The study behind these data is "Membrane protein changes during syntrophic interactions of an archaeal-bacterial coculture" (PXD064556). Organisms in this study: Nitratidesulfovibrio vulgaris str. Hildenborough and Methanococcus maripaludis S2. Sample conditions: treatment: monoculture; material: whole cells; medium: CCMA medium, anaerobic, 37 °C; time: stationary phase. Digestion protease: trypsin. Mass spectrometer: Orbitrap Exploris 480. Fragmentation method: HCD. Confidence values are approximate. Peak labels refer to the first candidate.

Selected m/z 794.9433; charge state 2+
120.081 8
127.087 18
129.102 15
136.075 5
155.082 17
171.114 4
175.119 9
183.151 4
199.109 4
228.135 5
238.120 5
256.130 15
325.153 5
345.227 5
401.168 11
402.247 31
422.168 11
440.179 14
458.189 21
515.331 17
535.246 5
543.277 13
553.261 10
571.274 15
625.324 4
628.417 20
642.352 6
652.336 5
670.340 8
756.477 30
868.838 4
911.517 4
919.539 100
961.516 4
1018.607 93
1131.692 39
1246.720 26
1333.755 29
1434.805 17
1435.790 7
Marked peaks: {"y1 +R": 175.119, "y3 +GL": 345.227, "y4 +G": 402.247, "y5 +I": 515.331, "y6 +L": 628.417, "y7 +Q": 756.477, "y8 +Y": 919.539, "y9 +V": 1018.607, "y10 +I": 1131.692, "y11 +D": 1246.720, "y12 +S": 1333.755, "y13 +T": 1434.805, "b2 +GP": 155.082, "b3 +T": 256.130, "b5 +SD": 458.189, "b6 +I": 571.274, "b7 +V": 670.340, "b3-H2O": 238.120, "b4-H2O": 325.153, "b5-H2O": 440.179, "b6-H2O": 553.261, "b7-H2O": 652.336, "a2": 127.087, "a3": 228.135, "a6": 543.277, "a7": 642.352, "int(IG)": 171.114, "int(PT)": 199.109, "int(PTSD)": 401.168, "immonium Y": 136.075}
Leading candidate: GPTSDIVYQLIGGLR (prob. 99%)
PTMs: none
Molecular formula: C71H117N19O22
Matched intensity: 90%
Taxon: Methanococcus maripaludis
Neutral mass: 1587.872 Da